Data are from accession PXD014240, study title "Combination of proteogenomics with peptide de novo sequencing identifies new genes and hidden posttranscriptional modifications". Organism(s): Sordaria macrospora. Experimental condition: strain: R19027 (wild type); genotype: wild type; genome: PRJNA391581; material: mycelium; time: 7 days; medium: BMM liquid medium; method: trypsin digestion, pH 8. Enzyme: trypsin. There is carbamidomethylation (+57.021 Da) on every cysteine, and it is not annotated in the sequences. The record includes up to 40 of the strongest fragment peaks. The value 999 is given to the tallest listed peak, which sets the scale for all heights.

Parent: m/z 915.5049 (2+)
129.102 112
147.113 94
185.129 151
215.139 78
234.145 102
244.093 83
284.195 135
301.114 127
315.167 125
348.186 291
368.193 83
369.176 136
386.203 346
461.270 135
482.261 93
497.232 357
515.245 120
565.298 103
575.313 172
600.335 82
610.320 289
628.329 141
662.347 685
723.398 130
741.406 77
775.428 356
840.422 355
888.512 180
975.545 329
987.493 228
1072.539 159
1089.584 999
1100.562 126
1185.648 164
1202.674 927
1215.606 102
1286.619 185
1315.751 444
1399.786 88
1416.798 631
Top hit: AGDGLTLLNSLISNINSK 0.99
Modifications: none
Formula: C78H136N22O28
Mass error: +3.2 ppm
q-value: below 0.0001
Source protein: ATP-dependent DNA helicase II subunit 1 (ku70, Q0W024)
Location: 246-263
Observed mass: 1828.995 Da
Stretches of unproven order: A1-D3
Marked peaks: y(1)-H2O 129.102; y(1) 147.113; LT internal 215.139; y(2) 234.145; b(3) 244.093; b(4) 301.114; LNS internal 315.167; y(3) 348.186; y(4) 461.270; b(6)-H2O 497.232; b(6) 515.245; y(5) 575.313; a(7) 600.335; b(7)-H2O 610.320; b(7) 628.329; y(6) 662.347; b(8)-H2O 723.398; b(8) 741.406; y(7) 775.428; y(8) 888.512; y(9) 975.545; y(10) 1089.584; y(11)-NH3 1185.648; y(11) 1202.674; y(12) 1315.751; y(13)-NH3 1399.786; y(13) 1416.798